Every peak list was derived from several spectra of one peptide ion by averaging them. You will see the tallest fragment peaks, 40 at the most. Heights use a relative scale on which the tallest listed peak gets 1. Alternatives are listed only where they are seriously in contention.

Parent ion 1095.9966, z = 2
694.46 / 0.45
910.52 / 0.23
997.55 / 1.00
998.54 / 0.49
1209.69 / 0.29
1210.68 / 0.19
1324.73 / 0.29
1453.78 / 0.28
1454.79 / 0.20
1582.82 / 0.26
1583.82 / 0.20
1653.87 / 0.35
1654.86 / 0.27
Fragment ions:
- 694.46: y6
- 910.52: y8 +TD
- 997.55: y9 +S
- 1209.69: y11 +LV
- 1324.73: y12 +D
- 1453.78: y13 +E
- 1582.82: y14 +E
- 1653.87: y15 +A
- 998.54: y9 iso1
- 1210.68: y11 iso1
- 1454.79: y13 iso1
- 1583.82: y14 iso1
- 1654.86: y15 iso1
Best match: GIM(+15.99)GYAEEDLVSTDFLGDSR [high]
Mods: oxidation on M3; Chemical formula: C93H143N23O36S; Matched intensity: 100%

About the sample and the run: Species: Zea mays. Fragmented using HCD. MS2 resolution: low (0.5 m/z tolerance).